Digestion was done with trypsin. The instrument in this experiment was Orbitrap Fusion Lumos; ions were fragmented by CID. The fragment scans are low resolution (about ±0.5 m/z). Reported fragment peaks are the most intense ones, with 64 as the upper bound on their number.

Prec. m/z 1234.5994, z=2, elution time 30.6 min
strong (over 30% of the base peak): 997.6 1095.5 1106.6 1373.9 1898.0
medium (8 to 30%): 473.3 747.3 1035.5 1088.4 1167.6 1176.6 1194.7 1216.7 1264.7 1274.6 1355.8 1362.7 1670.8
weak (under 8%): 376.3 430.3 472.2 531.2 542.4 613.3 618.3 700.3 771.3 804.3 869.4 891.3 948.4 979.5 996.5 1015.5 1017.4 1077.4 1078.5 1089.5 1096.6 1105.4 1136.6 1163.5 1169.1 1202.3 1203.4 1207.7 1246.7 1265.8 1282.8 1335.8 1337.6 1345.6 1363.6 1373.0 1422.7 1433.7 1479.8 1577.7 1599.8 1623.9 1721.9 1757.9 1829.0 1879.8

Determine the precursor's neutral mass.
The neutral mass is 2467.184 Da, from (m/z − 1.00728) × 2.

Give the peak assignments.
376.3 (y1) | 473.3 (y2) | 869.4 (y6) | 1095.5 (y8) | 1194.7 (y9) | 1362.7 (y11) | 1433.7 (y12) | 1577.7 (y14) | 1721.9 (y16) | 430.3 (b2) | 531.2 (b3) | 618.3 (b4) | 747.3 (b5) | 804.3 (b6) | 891.3 (b7) | 948.4 (b8) | 1035.5 (b9) | 1106.6 (b10) | 1274.6 (b12) | 1599.8 (b15) | 1670.8 (b16) | 1757.9 (b17) | 1829.0 (b18) | 542.4 (y3-H3PO4) | 613.3 (y4-H3PO4) | 700.3 (y5-H3PO4) | 771.3 (y6-H3PO4) | 997.6 (y8-H3PO4) | 1096.6 (y9-H3PO4) | 1176.6 (y9-H2O) | 1167.6 (y10-H3PO4) | 1264.7 (y11-H3PO4) | 1335.8 (y12-H3PO4) | 1422.7 (y13-H3PO4) | 1479.8 (y14-H3PO4) | 1623.9 (y16-H3PO4) | 1017.4 (b9-H2O) | 1088.4 (b10-H2O) | 1355.8 (b13-H2O) | 1898.0 (b19-H3PO4) | 1246.7 (a12) | 1363.6 (y11 isotope)

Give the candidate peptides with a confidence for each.
(tmt)-AETSEGSGSAPAVPEASAS(ph)PK(tmt)
How sure: 99%